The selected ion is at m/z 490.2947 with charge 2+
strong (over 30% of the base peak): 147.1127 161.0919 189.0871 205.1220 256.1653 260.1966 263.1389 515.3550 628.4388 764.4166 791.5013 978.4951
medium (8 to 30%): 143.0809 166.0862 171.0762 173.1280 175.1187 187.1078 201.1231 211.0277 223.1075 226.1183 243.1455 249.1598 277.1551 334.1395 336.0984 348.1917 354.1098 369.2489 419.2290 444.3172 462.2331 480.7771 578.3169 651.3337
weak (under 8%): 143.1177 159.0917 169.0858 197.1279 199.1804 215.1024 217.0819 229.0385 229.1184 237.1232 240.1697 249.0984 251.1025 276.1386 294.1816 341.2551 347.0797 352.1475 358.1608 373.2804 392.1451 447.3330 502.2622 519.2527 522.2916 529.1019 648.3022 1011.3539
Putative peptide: TSYIAALLK
Confidence: secure
Alternative assignments: none
Modified residues: none
Formula: C46H78N10O13
Intensity explained: 53%
Cleavages seen: 7 of 8
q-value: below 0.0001
Peak identities: [(143.0809, "int(AA)"), (147.1127, "y1"), (161.0919, "a2"), (171.0762, "b2-H2O"), (189.0871, "b2"), (223.1075, "int(SY-CO)"), (249.1598, "int(YI-CO)"), (251.1025, "int(SY)"), (256.1653, "int(IAA)"), (260.1966, "y2"), (277.1551, "int(YI)"), (334.1395, "b3-H2O"), (348.1917, "int(YIA)"), (352.1475, "b3"), (369.2489, "int(IAAL)"), (373.2804, "y3"), (419.2290, "int(YIAA)"), (444.3172, "y4"), (515.3550, "y5"), (628.4388, "y6"), (791.5013, "y7")]

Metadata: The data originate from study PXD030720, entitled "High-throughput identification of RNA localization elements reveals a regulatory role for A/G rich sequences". Organism: Mus musculus. The protease here was trypsin. Mass spectrometer: Q Exactive HF. The peak lists were processed by MaxQuant, which moves fragments of known charge to their 1+ m/z.